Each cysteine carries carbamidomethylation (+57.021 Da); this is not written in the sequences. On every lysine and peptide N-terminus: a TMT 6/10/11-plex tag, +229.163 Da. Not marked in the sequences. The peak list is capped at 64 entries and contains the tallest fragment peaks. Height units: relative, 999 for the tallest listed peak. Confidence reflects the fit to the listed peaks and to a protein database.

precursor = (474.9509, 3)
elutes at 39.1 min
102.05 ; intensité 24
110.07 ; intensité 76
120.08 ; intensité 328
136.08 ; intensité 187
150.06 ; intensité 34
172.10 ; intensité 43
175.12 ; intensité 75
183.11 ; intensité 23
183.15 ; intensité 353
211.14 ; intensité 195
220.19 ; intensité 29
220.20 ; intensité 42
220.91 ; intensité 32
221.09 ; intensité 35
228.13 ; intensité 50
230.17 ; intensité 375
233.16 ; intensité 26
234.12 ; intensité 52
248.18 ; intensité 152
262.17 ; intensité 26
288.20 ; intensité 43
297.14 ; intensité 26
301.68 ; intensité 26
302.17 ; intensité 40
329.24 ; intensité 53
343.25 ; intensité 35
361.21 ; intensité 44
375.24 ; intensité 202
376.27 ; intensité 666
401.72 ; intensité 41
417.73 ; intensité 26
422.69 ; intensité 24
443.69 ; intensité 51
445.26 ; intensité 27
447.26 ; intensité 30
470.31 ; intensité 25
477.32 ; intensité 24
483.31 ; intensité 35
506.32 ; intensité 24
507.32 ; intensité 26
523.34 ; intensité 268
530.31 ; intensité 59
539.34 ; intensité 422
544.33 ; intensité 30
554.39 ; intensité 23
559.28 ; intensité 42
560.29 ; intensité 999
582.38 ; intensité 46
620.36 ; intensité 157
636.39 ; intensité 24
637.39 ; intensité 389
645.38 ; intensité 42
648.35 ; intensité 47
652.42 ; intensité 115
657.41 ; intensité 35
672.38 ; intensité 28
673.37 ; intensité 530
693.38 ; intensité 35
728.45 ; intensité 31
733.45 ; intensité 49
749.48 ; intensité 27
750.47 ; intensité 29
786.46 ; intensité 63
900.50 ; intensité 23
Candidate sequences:
* GGTDIINFK (99%)
Elemental formula: C59[13C]8H109N13[15N]2O18; Calculated monoisotopic mass: 1421.8284 Da; Matched intensity: 57%; Backbone bonds with an ion: 6 of 8; Protein: SDR family oxidoreductase (DQK91_05295, A0A6P1ZL74); Observed mass: 1421.831 Da; Residues whose order the peaks leave open: G1-T3
Marked peaks:
ion	m/z
y1	376.27
y2	523.34
y2(2+)	262.17
y3	637.39
y4	750.47
b3	445.26
b4	560.29
b5	673.37
b6	786.46
b7	900.50
y2-NH3	506.32
y3-NH3	620.36
y4-NH3	733.45
a5	645.38
int. IN	228.13
immonium F	120.08
whole tag	230.17

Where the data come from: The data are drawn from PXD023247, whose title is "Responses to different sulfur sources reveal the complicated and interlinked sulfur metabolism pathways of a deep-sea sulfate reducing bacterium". Sample source (organism): Oceanidesulfovibrio marinus. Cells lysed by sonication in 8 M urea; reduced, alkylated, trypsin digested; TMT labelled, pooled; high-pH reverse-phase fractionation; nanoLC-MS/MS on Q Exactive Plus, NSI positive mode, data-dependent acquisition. Experimental condition: run type: fraction series; strain: CS1; material: cells. The digest was prepared with trypsin. Tandem mass spectra were obtained on Q Exactive Plus by means of HCD fragmentation.